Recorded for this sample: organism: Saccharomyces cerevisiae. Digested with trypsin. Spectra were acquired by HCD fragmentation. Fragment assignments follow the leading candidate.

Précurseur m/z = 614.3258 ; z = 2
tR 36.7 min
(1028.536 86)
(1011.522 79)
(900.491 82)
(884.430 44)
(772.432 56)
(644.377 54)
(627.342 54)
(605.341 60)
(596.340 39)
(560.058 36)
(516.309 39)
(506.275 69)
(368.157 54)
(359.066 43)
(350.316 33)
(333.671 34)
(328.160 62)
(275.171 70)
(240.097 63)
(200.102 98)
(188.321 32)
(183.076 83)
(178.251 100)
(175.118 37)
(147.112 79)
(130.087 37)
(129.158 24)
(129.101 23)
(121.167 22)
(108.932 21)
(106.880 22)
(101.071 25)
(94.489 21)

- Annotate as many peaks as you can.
  y1 at 147.112, y2 at 275.171, y4 at 516.309, y5 at 644.377, y6 at 772.432, y7 at 900.491, y8 at 1028.536, b2 at 200.102, b3 at 328.160, y1-H2O at 129.101, y1-NH3 at 130.087, y5-NH3 at 627.342, y8-NH3 at 1011.522, y8-NH3²⁺ at 506.275, b2-NH3 at 183.076, imm. Q at 101.071

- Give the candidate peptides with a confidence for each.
  1. AQQQQQQLQK (prob. 99%)

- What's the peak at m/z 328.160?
  What appears at m/z 328.160 is b3, namely the first 3 residues (AQQ), charge 1+.

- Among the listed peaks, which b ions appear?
  b2 and b3.

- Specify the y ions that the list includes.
  y1, y2, y4, y5, y6, y7 and y8.

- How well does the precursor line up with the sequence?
  Since the calculated m/z is 614.3257, the error works out to +0.2 ppm.